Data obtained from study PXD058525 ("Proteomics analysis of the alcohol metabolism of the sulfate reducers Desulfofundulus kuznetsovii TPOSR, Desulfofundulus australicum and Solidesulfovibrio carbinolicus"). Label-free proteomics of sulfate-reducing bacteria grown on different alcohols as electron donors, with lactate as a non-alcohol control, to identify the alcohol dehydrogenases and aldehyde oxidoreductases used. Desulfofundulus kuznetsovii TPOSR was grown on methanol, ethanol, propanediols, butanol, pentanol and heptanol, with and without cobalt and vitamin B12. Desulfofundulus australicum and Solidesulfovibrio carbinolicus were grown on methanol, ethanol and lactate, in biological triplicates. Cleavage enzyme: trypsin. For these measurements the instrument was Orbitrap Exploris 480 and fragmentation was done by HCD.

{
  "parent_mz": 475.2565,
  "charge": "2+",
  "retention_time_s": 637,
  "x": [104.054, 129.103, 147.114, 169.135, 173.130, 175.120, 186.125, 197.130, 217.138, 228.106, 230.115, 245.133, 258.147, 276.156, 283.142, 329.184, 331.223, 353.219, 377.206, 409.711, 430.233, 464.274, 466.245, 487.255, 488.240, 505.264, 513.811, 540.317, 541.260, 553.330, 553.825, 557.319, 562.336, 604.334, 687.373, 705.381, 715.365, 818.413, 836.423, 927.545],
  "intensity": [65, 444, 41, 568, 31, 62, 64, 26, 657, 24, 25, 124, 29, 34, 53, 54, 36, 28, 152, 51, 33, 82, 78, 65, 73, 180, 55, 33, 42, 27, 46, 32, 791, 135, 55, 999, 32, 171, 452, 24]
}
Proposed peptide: IMTVQTEK
How sure: 99%
Other contenders: n/a
Modified residues: none
Formula: C40H72N10O14S
Matched intensity: 64%
Order not shown by the fragments: none
Matched peaks:
104.054  immonium M
129.103  y1-18
147.114  y1
217.138  a2
230.115  internal-QT
245.133  b2
258.147  y2-18
276.156  y2
329.184  internal-TVQ
377.206  y3
409.711  y7-18(2+)
430.233  internal-TVQT
487.255  y4-18
488.240  y4-17
505.264  y4
604.334  y5
687.373  y6-18
705.381  y6
818.413  y7-18
836.423  y7